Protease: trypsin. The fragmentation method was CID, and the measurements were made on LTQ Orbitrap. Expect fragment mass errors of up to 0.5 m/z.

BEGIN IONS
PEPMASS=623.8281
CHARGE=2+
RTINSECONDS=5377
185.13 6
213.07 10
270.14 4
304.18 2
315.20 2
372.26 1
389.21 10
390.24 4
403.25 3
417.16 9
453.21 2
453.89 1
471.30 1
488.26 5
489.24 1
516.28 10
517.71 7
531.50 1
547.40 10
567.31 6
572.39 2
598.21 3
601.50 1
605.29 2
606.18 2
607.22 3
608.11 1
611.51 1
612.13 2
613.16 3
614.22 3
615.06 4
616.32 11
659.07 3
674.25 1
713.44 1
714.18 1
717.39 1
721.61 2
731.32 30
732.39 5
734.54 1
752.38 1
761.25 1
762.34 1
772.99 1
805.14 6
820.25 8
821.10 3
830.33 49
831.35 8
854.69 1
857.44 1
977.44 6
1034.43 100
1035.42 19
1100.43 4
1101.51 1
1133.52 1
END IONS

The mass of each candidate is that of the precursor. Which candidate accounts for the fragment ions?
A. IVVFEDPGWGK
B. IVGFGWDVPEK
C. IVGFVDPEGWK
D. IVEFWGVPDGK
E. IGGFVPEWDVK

C. Matched b and y ions per candidate: 9 for A, 12 for B, 16 for C, 11 for D and 5 for E.

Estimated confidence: 0.99
Ion assignments: {"616.32": "y5", "731.32": "y6", "830.33": "y7", "977.44": "y8", "1034.43": "y9", "517.71": "y9^2+", "567.31": "y10^2+", "213.07": "b2", "270.14": "b3", "417.16": "b4", "516.28": "b5", "857.44": "b8", "1100.43": "b10", "598.21": "y5-18", "613.16": "b6-18", "185.13": "a2", "389.21": "a4", "488.26": "a5", "732.39": "y6 iso1", "831.35": "y7 iso1", "1035.42": "y9 iso1", "1101.51": "b10 iso1"}